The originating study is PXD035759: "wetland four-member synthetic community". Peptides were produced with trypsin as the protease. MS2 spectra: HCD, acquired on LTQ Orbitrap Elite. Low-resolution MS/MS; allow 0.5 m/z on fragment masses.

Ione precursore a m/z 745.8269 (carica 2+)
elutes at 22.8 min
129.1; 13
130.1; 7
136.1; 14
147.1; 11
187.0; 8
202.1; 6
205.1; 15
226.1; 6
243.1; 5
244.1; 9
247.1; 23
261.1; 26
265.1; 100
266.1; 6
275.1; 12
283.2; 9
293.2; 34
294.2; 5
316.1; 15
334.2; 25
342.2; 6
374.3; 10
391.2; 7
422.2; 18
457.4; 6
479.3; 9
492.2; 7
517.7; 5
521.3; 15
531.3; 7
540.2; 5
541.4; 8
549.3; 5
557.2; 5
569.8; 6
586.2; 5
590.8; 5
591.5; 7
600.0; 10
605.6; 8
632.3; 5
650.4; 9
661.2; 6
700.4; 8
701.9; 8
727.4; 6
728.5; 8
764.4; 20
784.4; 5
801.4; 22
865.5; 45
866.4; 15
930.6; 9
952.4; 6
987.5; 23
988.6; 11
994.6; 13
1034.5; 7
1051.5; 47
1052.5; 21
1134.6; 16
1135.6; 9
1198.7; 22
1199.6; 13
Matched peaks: 129.1 (y1-H2O), 136.1 (Imm-Y), 147.1 (y1), 243.1 (y2-H2O), 244.1 (y2-NH3), 261.1 (y2), 265.1 (a2), 275.1 (b2-H2O), 293.2 (b2), 374.3 (y3), 422.2 (b3-H2O), 479.3 (b4-H2O), 521.3 (y4), 600.0 (y10^2+), 632.3 (y5-H2O), 650.4 (y5), 727.4 (b6), 764.4 (y6), 865.5 (y7), 866.4 (y7 13C), 952.4 (b8-H2O), 994.6 (y8), 1034.5 (y9-NH3), 1051.5 (y9), 1052.5 (y9 13C), 1198.7 (y10), 1199.6 (y10 13C)
Proposed peptides:
1) EYFGETNEM(ox)INK, probability 99%
Molecular formula: C64H95N15O24S; Protein match: Multifunctional fusion protein (tpiA, B8I4U5); Position in protein: 497-508; Species: Ruminiclostridium cellulolyticum; Precursor neutral mass: 1489.639 Da